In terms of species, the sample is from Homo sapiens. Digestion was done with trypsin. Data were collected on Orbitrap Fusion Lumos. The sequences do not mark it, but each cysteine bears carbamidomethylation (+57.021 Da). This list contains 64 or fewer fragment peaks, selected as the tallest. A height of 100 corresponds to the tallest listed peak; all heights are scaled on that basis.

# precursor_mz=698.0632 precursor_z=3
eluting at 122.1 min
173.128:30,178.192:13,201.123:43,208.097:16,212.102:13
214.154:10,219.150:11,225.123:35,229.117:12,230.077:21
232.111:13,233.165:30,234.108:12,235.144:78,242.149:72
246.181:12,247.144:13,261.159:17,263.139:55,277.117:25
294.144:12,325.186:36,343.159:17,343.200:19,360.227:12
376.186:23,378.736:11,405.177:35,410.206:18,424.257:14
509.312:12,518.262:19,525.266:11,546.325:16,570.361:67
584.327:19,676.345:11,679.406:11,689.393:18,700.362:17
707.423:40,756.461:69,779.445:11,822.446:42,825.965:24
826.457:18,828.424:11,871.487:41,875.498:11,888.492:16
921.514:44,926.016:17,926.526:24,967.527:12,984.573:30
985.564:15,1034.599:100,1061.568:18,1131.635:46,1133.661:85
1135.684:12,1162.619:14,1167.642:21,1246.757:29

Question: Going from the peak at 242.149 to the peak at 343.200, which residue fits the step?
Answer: A gap of 101.051 fits threonine (T), residue mass 101.048.

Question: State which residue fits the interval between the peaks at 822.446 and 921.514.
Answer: Gap: 99.068 | Match: valine (V) | Residue mass: 99.068

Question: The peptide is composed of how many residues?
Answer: The peptide has 18 residues.

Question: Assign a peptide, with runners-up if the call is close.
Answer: IQTVFEQLVLVDHPNIVK (confidence 99%)

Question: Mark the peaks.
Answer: internal-TV-CO = 173.128 | internal-TV = 201.123 | internal-PN = 212.102 | a(2) = 214.154 | internal-VF-CO = 219.150 | b(2)-NH3 = 225.123 | b(2) = 242.149 | y(2) = 246.181 | internal-VF = 247.144 | internal-FE = 277.117 | b(3)-H2O = 325.186 | b(3) = 343.200 | internal-VFE = 376.186 | internal-FEQ = 405.177 | b(4)-H2O = 424.257 | internal-FEQL = 518.262 | y(5) = 570.361 | b(6)-H2O = 700.362 | y(6) = 707.423 | y(7) = 822.446 | y(14)^2+ = 825.965 | b(7)-H2O = 828.424 | y(15)^2+ = 875.498 | y(8) = 921.514 | y(16)^2+ = 926.016 | y(9) = 1034.599 | y(10) = 1133.661 | y(11) = 1246.757

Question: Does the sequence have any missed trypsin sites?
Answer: Zero missed sites.